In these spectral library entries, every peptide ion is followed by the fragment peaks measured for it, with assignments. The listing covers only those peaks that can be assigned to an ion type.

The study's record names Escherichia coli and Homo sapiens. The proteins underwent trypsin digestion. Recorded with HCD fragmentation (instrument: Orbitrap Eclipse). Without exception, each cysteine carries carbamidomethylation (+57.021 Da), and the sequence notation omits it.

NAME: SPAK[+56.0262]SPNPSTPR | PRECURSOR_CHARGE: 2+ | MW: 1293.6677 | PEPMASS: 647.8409
157.0970:153 <a(2)>
175.1189:114 <y(1)>
185.0920:188 <b(2)>
212.1029:50 <internal PN>
238.1186:90 <b(3)-H2O>
256.1294:126 <b(3)>
256.1656:65 <internal AK[+56.0262]>
272.1720:268 <y(2)>
343.1987:48 <internal AK[+56.0262]S>
353.2187:136 <internal PAK[+56.0262]>
412.2567:48 <a(4)>
422.2405:57 <b(4)-H2O>
440.2512:269 <b(4)>
509.2735:72 <b(5)-H2O>
527.2837:182 <b(5)>
557.3057:213 <y(5)>
604.3265:134 <y(11)(2+)>
638.8373:59 <parent-H2O(2+)>
671.3474:54 <y(6)>
768.4016:999 <y(7)>
837.4240:45 <y(8)-H2O>
855.4343:907 <y(8)>
1039.5564:264 <y(9)>
1110.5923:204 <y(10)>
Posterior probability: 90%